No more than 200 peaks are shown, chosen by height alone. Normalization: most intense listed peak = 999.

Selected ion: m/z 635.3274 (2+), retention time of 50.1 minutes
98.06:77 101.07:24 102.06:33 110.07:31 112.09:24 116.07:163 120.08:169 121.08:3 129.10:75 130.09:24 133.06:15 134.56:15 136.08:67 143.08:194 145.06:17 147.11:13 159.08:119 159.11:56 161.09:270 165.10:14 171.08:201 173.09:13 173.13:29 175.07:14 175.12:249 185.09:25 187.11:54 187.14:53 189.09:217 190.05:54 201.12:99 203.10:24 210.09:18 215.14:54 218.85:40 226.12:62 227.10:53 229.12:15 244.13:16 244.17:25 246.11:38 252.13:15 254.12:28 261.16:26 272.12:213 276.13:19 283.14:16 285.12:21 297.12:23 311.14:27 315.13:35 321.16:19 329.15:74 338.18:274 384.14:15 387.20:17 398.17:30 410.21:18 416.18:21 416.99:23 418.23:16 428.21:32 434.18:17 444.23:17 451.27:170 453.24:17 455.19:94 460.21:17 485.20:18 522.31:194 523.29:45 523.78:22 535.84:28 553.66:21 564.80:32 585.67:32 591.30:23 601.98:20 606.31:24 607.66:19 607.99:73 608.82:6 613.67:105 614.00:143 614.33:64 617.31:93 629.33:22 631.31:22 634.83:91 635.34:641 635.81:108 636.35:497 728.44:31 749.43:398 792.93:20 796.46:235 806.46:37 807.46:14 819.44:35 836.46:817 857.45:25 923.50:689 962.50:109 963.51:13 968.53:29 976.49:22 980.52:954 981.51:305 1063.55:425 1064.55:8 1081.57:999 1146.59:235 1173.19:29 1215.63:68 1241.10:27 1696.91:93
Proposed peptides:
  STTGSSLNAIYR 99%
Mods: none
Formula: C53H88N16O20
Calculated monoisotopic mass: 1268.6361 Da
Error: +3.3 ppm
Intensity explained: 57%
Bonds covered: 9 of 11
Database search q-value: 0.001
Protein: Ferrochelatase, mitochondrial (FECH, P22830)
Residues: 197-208
Taxon: Homo sapiens
Measured neutral mass: 1268.640 Da
Order not shown by the fragments: S1-T2, L7-N8
Explained peaks:
ion	m/z
y(1)	175.12
y(2)	338.18
y(3)	451.27
y(4)	522.31
y(6)	749.43
y(7)	836.46
y(8)	923.50
y(9)	980.52
y(10)	1081.57
b(2)	189.09
b(5)	434.18
y(2)-NH3	321.16
y(7)-NH3	819.44
y(8)-H2O++	453.24
y(9)-H2O	962.50
y(10)-H2O	1063.55
b(2)-H2O	171.08
b(3)-H2O	272.12
b(4)-H2O	329.15
b(5)-H2O	416.18
a(2)	161.09
int. GS	145.06
int. TG	159.08
int. SL-CO	173.13
int. SS	175.07
int. TT-H2O	185.09
int. SL	201.12
int. TT	203.10
int. TGS	246.11
immonium R-NH3	112.09
immonium Y	136.08
y(9)-H2O iso1	963.51
y(10)-H2O iso1	1064.55

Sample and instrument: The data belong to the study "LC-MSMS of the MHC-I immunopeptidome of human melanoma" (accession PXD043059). Taxon: Homo sapiens. Sample details: extract: MHC class I immunoprecipitated peptides. Proteolytic digestion was not part of the sample preparation. The instrument was orbitrap.